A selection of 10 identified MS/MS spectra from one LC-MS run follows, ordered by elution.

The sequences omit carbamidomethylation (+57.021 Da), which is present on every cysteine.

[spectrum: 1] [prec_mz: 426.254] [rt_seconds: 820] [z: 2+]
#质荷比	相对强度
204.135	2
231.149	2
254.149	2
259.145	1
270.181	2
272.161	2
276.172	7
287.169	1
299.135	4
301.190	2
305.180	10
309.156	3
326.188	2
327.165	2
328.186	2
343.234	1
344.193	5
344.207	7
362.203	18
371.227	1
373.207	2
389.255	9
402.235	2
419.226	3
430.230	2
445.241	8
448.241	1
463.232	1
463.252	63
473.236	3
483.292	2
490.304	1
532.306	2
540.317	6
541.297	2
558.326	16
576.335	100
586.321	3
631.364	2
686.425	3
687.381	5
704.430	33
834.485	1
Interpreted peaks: 576.335 is y(6), 463.252 is y(5), 704.430 is y(7), 362.203 is y(4), 558.326 is y(6)-H2O, 305.180 is y(3), 389.255 is b(3), 445.241 is y(5)-H2O, 276.172 is b(2), 344.207 is y(7)-NH3²⁺, 687.381 is b(7)-H2O, 344.193 is y(4)-H2O, 686.425 is y(7)-H2O, 272.161 is internal ITG, 373.207 is internal ITGT, 204.135 is y(2), 254.149 is internal ITG-H2O, 259.145 is b(2)-NH3, 343.234 is internal KIT, 490.304 is b(4), 287.169 is y(3)-H2O
Best hit: FKITGTGK (0.99)
Matched intensity: 85%
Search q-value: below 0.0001
Protein match: Large ribosomal subunit protein bL35 (rpmI, Q57AE3)

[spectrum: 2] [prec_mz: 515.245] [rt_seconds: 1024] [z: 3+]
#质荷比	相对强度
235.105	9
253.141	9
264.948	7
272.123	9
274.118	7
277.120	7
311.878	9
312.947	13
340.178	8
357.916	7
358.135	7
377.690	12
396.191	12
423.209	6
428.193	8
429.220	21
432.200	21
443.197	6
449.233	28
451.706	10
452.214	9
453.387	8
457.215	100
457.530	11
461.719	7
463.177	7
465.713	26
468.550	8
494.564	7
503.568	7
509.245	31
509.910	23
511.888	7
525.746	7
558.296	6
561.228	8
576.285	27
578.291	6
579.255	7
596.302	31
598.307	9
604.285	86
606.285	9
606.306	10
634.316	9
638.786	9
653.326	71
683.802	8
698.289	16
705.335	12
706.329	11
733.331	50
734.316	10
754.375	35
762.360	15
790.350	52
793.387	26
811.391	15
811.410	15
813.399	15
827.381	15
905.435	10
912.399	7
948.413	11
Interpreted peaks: 457.215 is b(4), 604.285 is b(5), 653.326 is y(6), 790.350 is b(7), 733.331 is b(6), 754.375 is y(7), 596.302 is y(5), 509.245 is p-H2O³⁺, 449.233 is y(4), 576.285 is a(5), 465.713 is b(9)-H2O²⁺, 793.387 is y(8)-H2O, 429.220 is a(4), 811.391 is y(8), 377.690 is y(7)²⁺, 705.335 is a(6), 948.413 is b(9), 706.329 is y(13)-H2O²⁺, 253.141 is b(2)-H2O, 461.719 is y(9)-H2O²⁺, 277.120 is internal EF, 578.291 is y(5)-H2O
Best hit: NRGEFEGTGFSQSK (0.99)
Matched intensity: 62%
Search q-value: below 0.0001
Protein match: Outer membrane protein, hypothetical (BruAb1_0116, F8WJU4)

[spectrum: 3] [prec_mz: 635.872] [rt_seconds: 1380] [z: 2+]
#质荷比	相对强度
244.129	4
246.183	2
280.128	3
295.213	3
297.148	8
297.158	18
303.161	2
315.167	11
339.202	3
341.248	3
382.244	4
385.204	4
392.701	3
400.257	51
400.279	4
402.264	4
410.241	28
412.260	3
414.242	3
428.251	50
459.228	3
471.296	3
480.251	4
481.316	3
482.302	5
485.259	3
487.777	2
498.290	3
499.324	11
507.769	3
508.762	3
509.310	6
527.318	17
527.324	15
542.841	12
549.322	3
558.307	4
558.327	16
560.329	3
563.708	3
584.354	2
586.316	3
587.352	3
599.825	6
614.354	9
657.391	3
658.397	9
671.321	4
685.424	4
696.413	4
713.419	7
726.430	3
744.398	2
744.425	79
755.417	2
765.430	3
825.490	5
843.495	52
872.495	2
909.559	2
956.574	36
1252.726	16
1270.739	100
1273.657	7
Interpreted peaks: 1270.739 is p, 744.425 is y(8), 843.495 is y(9), 400.257 is y(4), 428.251 is b(4), 956.574 is y(10), 410.241 is b(4)-H2O, 297.158 is b(3)-H2O, 527.318 is b(5), 558.327 is y(6), 542.841 is y(11)²⁺, 499.324 is a(5), 315.167 is b(3), 614.354 is b(6), 713.419 is b(7), 509.310 is b(5)-H2O, 825.490 is y(9)-H2O, 382.244 is y(4)-H2O, 685.424 is a(7), 244.129 is internal DK, 471.296 is y(5), 657.391 is y(7), 246.183 is y(2)
Best hit: ADKLVSVSAPGVK (0.99)
Matched intensity: 76%
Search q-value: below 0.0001
Protein match: YncI copper-binding domain-containing protein (BruAb1_0054, Q57FW2)

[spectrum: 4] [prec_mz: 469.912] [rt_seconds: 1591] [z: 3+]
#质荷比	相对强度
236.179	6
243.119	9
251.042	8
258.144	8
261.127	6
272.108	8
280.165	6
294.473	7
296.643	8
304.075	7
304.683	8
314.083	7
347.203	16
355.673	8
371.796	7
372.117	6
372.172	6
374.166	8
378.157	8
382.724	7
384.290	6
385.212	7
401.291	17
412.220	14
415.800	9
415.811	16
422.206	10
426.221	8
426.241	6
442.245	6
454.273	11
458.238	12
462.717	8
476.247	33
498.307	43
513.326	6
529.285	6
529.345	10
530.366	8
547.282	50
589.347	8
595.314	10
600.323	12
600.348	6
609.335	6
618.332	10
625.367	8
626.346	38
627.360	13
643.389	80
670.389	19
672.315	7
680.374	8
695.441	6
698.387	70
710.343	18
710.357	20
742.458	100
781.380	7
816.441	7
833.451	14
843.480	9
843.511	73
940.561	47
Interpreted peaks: 698.387 is b(6), 547.282 is y(5), 498.307 is b(4), 476.247 is y(4), 670.389 is a(6), 710.343 is y(6), 347.203 is y(3), 458.238 is y(4)-H2O, 355.673 is y(6)²⁺, 680.374 is b(6)-H2O, 781.380 is y(7), 609.335 is b(5)-H2O
Best hit: RLIDEAYAEATR (0.99)
Matched intensity: 28%
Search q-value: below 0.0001
Protein match: ATP-dependent zinc metalloprotease FtsH (ftsH, Q57BI9)
Likely co-fragmented peptide: PTVNQLIR (2+), giving 412.220 is b(4), 529.345 is y(4), 643.389 is y(5), 742.458 is y(6)

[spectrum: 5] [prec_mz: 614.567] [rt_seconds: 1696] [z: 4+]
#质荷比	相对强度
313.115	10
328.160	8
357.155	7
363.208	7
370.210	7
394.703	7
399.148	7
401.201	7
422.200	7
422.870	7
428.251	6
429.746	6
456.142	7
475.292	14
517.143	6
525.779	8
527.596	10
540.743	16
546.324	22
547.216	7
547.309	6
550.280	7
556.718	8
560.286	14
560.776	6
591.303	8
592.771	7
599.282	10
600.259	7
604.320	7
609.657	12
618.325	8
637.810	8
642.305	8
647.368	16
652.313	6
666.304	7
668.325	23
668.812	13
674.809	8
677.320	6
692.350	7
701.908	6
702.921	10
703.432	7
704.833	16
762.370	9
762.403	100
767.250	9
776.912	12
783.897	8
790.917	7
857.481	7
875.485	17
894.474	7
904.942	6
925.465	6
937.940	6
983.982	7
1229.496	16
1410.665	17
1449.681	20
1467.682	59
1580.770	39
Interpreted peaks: 762.403 is y(7), 1467.682 is b(15), 1580.770 is b(16), 668.325 is b(14)-H2O²⁺, 546.324 is y(5), 1449.681 is b(15)-H2O, 875.485 is y(8), 647.368 is y(6), 560.286 is b(12)-H2O²⁺, 475.292 is y(4), 668.812 is b(14)-NH3²⁺, 527.596 is b(16)³⁺, 762.370 is y(22)³⁺, 857.481 is y(8)-H2O, 422.870 is b(13)³⁺, 401.201 is internal IDTA, 677.320 is b(14)²⁺, 904.942 is b(18)²⁺, 428.251 is internal SNLI, 560.776 is b(12)-NH3²⁺
Best hit: AVVGGHKGDTNTESNLIDTAITNK (0.90)
Matched intensity: 52%
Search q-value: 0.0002
Protein match: RbsB-2, ribose ABC transporter, periplasmic D-ribose-binding protein (rbsB-2, Q578Y0)

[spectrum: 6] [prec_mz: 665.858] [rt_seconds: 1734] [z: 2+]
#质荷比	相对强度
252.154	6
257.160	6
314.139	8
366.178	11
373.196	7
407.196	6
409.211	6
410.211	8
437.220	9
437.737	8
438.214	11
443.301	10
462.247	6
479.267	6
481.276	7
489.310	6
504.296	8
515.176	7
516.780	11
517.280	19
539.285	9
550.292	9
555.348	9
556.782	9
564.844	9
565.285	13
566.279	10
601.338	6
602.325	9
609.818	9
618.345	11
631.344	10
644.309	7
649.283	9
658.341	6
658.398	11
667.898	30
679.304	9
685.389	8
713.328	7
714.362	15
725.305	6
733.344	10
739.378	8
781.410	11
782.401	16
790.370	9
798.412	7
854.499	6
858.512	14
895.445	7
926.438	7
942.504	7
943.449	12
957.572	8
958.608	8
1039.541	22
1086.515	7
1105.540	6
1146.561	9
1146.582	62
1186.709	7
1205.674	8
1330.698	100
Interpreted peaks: 1330.698 is p, 1146.582 is y(9), 565.285 is y(9)-NH3²⁺, 943.449 is b(8), 781.410 is y(6), 618.345 is y(5), 550.292 is b(5), 437.220 is b(4), 257.160 is y(2)-H2O, 489.310 is y(4)
Best hit: ALDHLYETLQK (0.99)
Matched intensity: 32%
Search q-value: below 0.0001
Protein match: PhoH-like protein (BruAb1_2128, Q57AB0)

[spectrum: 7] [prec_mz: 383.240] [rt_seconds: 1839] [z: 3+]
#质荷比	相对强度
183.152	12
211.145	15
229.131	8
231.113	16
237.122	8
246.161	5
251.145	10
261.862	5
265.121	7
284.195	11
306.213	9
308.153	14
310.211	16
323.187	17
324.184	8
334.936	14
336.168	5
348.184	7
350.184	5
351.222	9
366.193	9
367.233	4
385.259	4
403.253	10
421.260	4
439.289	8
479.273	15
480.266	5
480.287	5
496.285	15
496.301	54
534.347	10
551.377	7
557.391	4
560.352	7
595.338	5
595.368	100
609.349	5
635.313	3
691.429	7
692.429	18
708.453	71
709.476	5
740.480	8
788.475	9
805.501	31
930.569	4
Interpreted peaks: 595.368 is y(5), 708.453 is y(6), 496.301 is y(4), 805.501 is y(7), 310.211 is internal PLV, 211.145 is internal LP, 479.273 is y(4)-NH3, 403.253 is y(7)²⁺, 788.475 is y(7)-NH3, 366.193 is y(3)-NH3, 229.131 is y(2)-NH3, 691.429 is y(6)-NH3, 246.161 is y(2)
Best hit: TQLPLVIHAR (0.90)
Matched intensity: 56%
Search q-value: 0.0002
Protein match: Hydrolase, TatD family (BruAb1_1002, Q57DD2)

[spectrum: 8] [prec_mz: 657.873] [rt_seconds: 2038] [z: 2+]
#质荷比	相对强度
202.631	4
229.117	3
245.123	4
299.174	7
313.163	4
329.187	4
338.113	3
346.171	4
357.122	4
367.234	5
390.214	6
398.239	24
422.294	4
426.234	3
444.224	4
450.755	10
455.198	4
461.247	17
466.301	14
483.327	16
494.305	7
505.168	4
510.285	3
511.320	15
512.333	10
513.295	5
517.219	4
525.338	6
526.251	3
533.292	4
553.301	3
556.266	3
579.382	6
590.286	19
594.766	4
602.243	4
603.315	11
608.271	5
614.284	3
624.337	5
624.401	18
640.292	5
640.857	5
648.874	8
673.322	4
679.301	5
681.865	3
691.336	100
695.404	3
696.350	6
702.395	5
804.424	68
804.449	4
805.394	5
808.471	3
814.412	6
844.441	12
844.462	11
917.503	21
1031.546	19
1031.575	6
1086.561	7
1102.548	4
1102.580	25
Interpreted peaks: 691.336 is y(7), 804.424 is y(8), 1102.580 is y(11), 398.239 is b(4), 917.503 is y(9), 590.286 is y(6), 1031.546 is y(10), 624.401 is b(6), 461.247 is y(5), 483.327 is a(5), 511.320 is b(5), 648.874 is p-H2O²⁺, 390.214 is y(4), 245.123 is y(2)-NH3, 444.224 is y(5)-NH3, 346.171 is y(7)²⁺, 673.322 is y(7)-H2O
Best hit: LVANLITEAGASR (0.99)
Matched intensity: 60%
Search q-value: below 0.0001
Protein match: Ribose-phosphate pyrophosphokinase (prsA, Q57BY4)

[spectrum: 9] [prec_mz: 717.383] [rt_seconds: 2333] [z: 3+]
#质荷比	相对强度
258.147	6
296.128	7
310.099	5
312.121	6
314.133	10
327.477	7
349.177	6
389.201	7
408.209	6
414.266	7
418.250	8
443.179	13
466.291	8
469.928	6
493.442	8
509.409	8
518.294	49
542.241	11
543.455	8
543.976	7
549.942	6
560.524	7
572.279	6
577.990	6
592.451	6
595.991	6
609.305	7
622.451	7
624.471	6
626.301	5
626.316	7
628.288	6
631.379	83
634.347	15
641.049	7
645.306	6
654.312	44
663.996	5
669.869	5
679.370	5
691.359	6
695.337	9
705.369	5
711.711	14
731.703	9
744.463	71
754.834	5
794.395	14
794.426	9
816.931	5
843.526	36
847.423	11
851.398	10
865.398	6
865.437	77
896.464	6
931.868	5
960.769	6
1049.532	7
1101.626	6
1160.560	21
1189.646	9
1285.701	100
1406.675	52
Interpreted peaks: 1285.701 is y(11), 631.379 is y(5), 865.437 is b(9), 744.463 is y(6), 1406.675 is b(14), 518.294 is y(4), 654.312 is b(13)²⁺, 843.526 is y(7), 1160.560 is b(12)-H2O, 634.347 is y(11)-H2O²⁺, 711.711 is p-NH3³⁺, 443.179 is internal PSEE, 847.423 is b(9)-H2O, 695.337 is b(14)-NH3²⁺, 1049.532 is b(11), 626.316 is b(6), 312.121 is b(3)-H2O, 645.306 is b(13)-H2O²⁺, 1101.626 is y(9), 816.931 is b(16)²⁺, 669.869 is y(12)-H2O²⁺
Best hit: EEAKPAPAAPSEEVLLTEIR (0.90)
Matched intensity: 68%
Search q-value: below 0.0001
Protein match: Large-conductance mechanosensitive channel (mscL, Q57F40)

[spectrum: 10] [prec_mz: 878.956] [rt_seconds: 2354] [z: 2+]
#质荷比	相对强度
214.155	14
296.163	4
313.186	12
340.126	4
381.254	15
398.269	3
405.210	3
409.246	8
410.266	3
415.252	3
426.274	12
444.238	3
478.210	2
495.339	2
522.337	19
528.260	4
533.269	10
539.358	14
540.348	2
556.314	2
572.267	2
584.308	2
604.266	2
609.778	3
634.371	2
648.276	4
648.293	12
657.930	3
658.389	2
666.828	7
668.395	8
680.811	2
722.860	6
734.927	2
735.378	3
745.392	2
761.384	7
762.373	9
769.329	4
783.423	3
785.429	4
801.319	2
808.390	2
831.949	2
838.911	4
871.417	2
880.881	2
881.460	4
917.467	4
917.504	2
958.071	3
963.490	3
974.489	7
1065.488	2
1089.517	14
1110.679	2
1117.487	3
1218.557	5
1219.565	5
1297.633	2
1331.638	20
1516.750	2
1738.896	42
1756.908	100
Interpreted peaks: 1756.908 is p, 1331.638 is y(12), 539.358 is b(5), 214.155 is a(2), 1089.517 is y(10), 313.186 is b(3), 648.293 is y(5), 426.274 is b(4), 533.269 is y(4), 668.395 is b(6), 409.246 is b(4)-NH3, 974.489 is y(9), 761.384 is y(6), 722.860 is y(13)²⁺, 1219.565 is y(11) iso1, 1218.557 is y(11), 296.163 is b(3)-NH3, 917.467 is y(8), 609.778 is y(11)²⁺, 783.423 is b(7), 405.210 is y(3)
Best hit: QIAILEDGGVIDQETR (0.99)
Matched intensity: 58%
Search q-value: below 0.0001
Protein match: Aspartyl/glutamyl-tRNA(Asn/Gln) amidotransferase subunit B (gatB, Q57DK8)

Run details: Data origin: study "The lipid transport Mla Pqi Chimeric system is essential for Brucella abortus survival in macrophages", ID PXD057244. organism=Brucella abortus. The study characterises Mpc, a lipid transport complex with homology to the Mla and Pqi systems, in Brucella abortus, looking at its roles in envelope stress tolerance, macrophage survival and outer membrane vesicle lipid composition. This proteomics dataset is a Strep-tag pull-down of MpcA from a strain carrying chromosomal MpcA-StrepTag, used to identify its interaction partners. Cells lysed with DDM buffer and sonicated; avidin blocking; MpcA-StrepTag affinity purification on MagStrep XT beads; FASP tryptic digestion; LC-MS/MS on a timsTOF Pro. Experimental condition: material: cell lysate; extract: Strep-tag affinity pull-down of MpcA (MagStrep XT beads). Digestion of the proteins employed trypsin. The mass spectrometer was timsTOF Pro.